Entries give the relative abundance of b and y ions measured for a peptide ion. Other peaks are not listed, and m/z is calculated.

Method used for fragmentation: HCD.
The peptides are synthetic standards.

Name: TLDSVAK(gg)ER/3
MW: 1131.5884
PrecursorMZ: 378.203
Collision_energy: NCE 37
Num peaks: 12
175.119 390 y1
215.139 190 b2
304.162 310 y2
330.166 70 b3
415.224 30 b7²⁺
417.198 20 b4
516.266 20 b5
546.299 420 y3
617.337 999 y4
716.405 180 y5
803.437 90 y6
918.464 60 y7

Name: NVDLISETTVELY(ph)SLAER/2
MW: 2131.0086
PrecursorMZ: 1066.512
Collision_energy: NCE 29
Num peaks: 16
175.119 100 y1
214.119 410 b2
329.146 859 b3
375.199 160 y3
442.230 979 b4
555.314 160 b5
575.315 150 y5
771.388 120 b7
818.344 170 y6
931.428 120 y7
1060.471 360 y8
1159.539 320 y9
1260.587 330 y10
1361.635 609 y11
1577.709 999 y13
1690.794 160 y14

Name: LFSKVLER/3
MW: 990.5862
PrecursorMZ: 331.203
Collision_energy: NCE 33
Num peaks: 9
175.119 599 y1
304.162 100 y2
322.708 60 y5²⁺
366.224 90 y6²⁺
417.246 569 y3
439.758 40 y7²⁺
516.314 999 y4
644.409 290 y5
731.441 310 y6

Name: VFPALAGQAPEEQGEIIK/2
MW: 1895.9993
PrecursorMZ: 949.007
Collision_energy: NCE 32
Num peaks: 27
147.113 60 y1
247.144 150 b2
260.197 70 y2
344.197 60 b3
373.281 40 y3
415.234 100 b4
502.324 30 y4
521.774 30 y9²⁺
528.318 80 b5
559.345 120 y5
599.355 60 b6
656.377 30 b7
687.404 90 y6
784.435 20 b8
816.446 80 y7
825.938 240 y16²⁺
855.472 60 b9
899.473 30 y17²⁺
945.489 50 y8
1042.542 999 y9
1113.579 480 y10
1241.637 60 y11
1298.659 619 y12
1369.696 480 y13
1482.780 140 y14
1553.817 50 y15
1650.870 80 y16

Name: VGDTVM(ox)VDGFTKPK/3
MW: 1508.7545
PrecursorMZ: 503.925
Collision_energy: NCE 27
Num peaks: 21
147.113 20 y1
157.097 110 b2
244.166 150 y2
272.124 40 b3
310.692 10 y5²⁺
339.203 40 y6²⁺
372.261 30 y3
373.172 60 b4
396.716 30 y7²⁺
446.250 20 y8²⁺
472.240 80 b5
473.308 70 y4
519.768 120 y9²⁺
569.302 100 y10²⁺
619.276 80 b6
619.826 140 y11²⁺
677.340 210 y12²⁺
705.850 999 y13²⁺
792.425 170 y7
891.493 110 y8
1038.529 80 y9

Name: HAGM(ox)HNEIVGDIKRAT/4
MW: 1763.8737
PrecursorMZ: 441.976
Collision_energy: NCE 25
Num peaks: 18
209.103 39 b2
275.613 59 b5²⁺
294.695 999 y5²⁺
332.635 78 b6²⁺
347.204 39 y3
380.719 20 y7²⁺
397.156 176 b7²⁺
430.253 39 y8²⁺
453.698 196 b8²⁺
475.299 118 y4
486.795 59 y9²⁺
503.232 59 b9²⁺
519.600 39 y14³⁺
543.279 98 y15³⁺
551.317 78 y10²⁺
589.256 411 b11²⁺
608.338 78 y11²⁺
760.431 20 y7

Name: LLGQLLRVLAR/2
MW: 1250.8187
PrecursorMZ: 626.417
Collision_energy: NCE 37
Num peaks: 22
175.119 999 y1
227.175 430 b2
246.156 120 y2
284.197 90 b3
359.240 120 y3
364.250 40 y6²⁺
397.766 50 b7²⁺
412.255 180 b4
420.793 50 y7²⁺
458.309 210 y4
484.822 50 y8²⁺
513.333 220 y9²⁺
525.340 70 b5
569.875 220 y10²⁺
614.410 20 y5
727.494 30 y6
794.525 110 b7
840.578 20 y7
893.593 90 b8
1006.677 140 b9
1025.658 90 y9
1077.714 320 b10